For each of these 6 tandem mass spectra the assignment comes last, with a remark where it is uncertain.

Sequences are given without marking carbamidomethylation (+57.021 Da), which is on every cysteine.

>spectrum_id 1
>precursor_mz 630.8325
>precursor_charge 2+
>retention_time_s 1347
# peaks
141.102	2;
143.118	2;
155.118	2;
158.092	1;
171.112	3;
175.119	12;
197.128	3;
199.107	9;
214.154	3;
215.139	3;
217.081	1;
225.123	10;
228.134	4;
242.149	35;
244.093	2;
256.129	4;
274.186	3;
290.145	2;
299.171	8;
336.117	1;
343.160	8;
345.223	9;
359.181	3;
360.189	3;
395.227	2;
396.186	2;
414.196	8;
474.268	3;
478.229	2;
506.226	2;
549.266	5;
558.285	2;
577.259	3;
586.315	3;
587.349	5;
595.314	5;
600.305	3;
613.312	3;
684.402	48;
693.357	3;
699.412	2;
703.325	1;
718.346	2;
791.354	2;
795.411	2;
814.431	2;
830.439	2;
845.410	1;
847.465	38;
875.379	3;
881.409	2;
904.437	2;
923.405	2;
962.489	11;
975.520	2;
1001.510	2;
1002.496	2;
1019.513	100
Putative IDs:
* (+42.01)-AKGDYPLEAVR: good, 90%
* AK(+42.01)GDYPLEAVR: speculative, 10%
Cleavages seen: 9 of 10
Neutral mass: 1259.650 Da
Annotated peaks (top candidate):
y9 1019.513
y6 684.402
y7 847.465
b2 242.149
y1 175.119
y8 962.489
b2-NH3 225.123
y3 345.223
b4 414.196
b3 299.171
y5 587.349
a5 549.266
internal AV 171.112
y4 474.268
b5 577.259
a2 214.154
y2 274.186
internal AV-CO 143.118
b4-H2O 396.186
y9-H2O 1001.510
y7-NH3 830.439
y1-NH3 158.092
internal GDY 336.117

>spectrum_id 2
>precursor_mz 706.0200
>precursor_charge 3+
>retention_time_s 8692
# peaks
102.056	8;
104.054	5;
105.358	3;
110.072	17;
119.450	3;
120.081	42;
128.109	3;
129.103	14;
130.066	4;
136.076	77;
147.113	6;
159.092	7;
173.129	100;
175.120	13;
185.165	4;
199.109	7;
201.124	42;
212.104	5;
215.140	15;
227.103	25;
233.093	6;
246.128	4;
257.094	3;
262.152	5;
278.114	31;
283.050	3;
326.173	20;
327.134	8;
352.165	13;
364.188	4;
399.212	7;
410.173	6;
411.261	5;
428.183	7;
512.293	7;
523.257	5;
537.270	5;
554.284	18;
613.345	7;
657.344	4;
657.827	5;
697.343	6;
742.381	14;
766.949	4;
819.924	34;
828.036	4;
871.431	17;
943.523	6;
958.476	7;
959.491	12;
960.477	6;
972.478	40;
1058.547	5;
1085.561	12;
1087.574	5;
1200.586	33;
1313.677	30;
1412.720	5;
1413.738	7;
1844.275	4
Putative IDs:
* SIYNPEVLDITEETLHSR: good, 90%
Cleavages seen: 14 of 17
Neutral mass: 2115.038 Da
Annotated peaks:
a2 173.129
imm(Y) 136.076
b2 201.124
y8 972.478
y14(2+) 819.924
y10 1200.586
internal YN 278.114
y11 1313.677
internal PE 227.103
internal PEV 326.173
internal PEVLD 554.284
imm(H) 110.072
y7 871.431
internal IT 215.140
y6 742.381
y1 175.120
y9 1085.561
imm(E) 102.056
y16(2+) 958.476
y5 613.345
internal PE-CO 199.109
y3 399.212
y4 512.293
internal NP 212.104
y2 262.152
y11(2+) 657.344
b3 364.188

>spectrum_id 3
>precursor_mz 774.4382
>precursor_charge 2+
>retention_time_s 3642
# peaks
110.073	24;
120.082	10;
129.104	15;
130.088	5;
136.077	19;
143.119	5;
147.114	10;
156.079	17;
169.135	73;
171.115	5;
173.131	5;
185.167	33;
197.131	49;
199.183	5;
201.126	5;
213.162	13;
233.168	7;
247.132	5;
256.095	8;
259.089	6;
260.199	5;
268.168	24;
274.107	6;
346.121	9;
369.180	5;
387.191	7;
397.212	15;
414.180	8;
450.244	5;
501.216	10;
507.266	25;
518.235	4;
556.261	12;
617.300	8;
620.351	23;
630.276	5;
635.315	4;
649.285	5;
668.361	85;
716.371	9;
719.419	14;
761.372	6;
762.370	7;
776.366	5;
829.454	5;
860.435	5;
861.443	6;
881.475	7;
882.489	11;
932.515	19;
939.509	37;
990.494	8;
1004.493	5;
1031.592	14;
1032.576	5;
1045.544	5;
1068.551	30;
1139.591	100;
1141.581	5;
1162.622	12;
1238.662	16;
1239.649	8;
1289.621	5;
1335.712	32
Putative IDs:
* PN(+0.98)PVAHAVITPGFVK: tentative, 60%
* something unlisted: tentative, 40%
Neutral mass: 1546.862 Da
Annotated peaks:
imm(H) 110.073
y1-H2O 129.104
b9-H2O 882.489
imm(F) 120.082
y1 147.114
b6 617.300
y1-NH3 130.088

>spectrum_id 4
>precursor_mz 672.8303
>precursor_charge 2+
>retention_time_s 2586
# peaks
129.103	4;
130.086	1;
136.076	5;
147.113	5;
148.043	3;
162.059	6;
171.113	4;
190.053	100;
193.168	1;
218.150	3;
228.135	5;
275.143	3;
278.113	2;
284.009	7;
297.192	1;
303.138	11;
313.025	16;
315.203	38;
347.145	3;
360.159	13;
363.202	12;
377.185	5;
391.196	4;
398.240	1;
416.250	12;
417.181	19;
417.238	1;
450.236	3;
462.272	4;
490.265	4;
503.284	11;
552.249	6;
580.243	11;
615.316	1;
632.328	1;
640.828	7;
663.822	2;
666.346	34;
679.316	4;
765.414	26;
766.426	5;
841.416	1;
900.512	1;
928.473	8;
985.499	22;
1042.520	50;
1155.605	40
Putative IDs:
* (+42.01)-M(+15.99)LGGYVYSTPAK: firm, 99%
Cleavages seen: 11 of 11
Neutral mass: 1343.646 Da
Annotated peaks:
b1 190.053
y10 1042.520
y11 1155.605
y3 315.203
y6 666.346
y7 765.414
y9 985.499
b4 417.181
b3 360.159
y4 416.250
y5 503.284
b2 303.138
b5 580.243
y8 928.473
prec-CH4SO(2+) 640.828
a1 162.059
a5 552.249
y1 147.113
internal LGG 228.135
imm(Y) 136.076
internal GGYV 377.185
b6 679.316
internal LG 171.113
internal LGGY 391.196
y1-H2O 129.103
y2 218.150
a2 275.143
prec-H2O(2+) 663.822
internal GGY 278.113
y4-H2O 398.240
y3-H2O 297.192
b6-CH4SO 615.316
y1-NH3 130.086

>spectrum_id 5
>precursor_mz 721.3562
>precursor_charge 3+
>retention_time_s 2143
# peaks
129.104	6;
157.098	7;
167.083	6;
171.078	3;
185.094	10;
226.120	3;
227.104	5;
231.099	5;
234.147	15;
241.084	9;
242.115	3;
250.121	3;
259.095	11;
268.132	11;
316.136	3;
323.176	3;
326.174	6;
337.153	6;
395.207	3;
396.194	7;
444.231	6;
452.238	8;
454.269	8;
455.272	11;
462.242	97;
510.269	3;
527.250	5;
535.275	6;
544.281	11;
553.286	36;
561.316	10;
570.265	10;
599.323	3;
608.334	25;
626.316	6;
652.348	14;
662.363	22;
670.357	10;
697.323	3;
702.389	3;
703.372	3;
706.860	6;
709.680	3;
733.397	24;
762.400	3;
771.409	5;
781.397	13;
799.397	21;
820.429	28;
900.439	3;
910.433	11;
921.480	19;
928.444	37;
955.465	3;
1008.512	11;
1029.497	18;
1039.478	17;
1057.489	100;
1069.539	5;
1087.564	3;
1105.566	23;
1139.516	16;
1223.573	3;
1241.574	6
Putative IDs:
* AATKRAAEEEPSTSATVPMSK: good, 90%
Cleavages seen: 9 of 20
Neutral mass: 2161.047 Da
Annotated peaks:
y4 462.242
y11(2+) 553.286
y8 820.429
y7 733.397
y11 1105.566
y6 662.363
y9 921.480
y2 234.147
y5-NH3 544.281
y10 1008.512
y5 561.316
y9-H2O(2+) 452.238
y1-H2O 129.104
y4-H2O 444.231
y11-H2O 1087.564
internal PMS 316.136
b3-H2O 226.120

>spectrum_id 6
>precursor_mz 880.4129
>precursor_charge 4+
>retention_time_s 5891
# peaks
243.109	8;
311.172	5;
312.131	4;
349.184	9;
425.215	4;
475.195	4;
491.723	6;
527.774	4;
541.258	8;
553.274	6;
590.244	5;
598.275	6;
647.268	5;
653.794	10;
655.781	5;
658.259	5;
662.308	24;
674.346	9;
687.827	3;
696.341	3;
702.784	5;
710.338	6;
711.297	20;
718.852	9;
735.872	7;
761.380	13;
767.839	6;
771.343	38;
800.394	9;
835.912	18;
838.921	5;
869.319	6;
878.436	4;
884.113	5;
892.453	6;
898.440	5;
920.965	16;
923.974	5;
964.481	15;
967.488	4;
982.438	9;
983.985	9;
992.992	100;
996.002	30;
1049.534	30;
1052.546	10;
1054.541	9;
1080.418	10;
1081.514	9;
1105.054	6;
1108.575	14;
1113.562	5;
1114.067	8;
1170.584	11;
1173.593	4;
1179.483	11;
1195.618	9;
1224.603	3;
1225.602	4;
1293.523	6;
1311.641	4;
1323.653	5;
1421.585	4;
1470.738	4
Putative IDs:
* (+43.01)-GQYYGGSLPNVNQIGSGTMDLPFQTPFQSSGLD: tentative, 55%
* something unlisted: tentative, 45%
Neutral mass: 3517.622 Da
Annotated peaks: nothing assigned

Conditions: Sample: Homo sapiens. Which fragmentation method? HCD.